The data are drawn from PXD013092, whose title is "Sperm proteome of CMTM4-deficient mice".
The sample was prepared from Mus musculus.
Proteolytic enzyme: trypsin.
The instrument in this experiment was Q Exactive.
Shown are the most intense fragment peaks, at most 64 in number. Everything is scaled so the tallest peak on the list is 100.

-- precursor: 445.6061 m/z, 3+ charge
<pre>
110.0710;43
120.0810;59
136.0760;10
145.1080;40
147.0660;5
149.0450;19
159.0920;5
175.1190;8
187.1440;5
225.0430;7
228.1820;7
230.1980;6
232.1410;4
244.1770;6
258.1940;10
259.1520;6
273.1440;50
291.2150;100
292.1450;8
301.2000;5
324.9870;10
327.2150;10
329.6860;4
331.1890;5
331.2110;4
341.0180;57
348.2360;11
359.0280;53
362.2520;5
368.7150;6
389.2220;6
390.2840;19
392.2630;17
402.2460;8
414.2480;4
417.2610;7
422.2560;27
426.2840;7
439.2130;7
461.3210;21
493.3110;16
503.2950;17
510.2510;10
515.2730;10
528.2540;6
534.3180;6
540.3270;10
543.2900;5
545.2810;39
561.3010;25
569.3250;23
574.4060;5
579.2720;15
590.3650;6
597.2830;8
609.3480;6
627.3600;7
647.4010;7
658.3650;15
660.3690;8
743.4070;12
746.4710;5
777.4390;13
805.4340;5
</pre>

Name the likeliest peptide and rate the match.
[+144.1021]-VSTEVTLAVK[+144.1021] (confidence 90%)

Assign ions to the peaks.
145.1080 tag ion, 244.1770 b1, 291.2150 y1, 331.2110 b2, 390.2840 y2, 414.2480 b3-18, 461.3210 y3, 543.2900 b4-18, 561.3010 b4, 574.4060 y4, 660.3690 b5, 743.4070 b6-18

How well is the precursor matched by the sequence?
Calculated m/z: 445.6093; error: -7.2 ppm.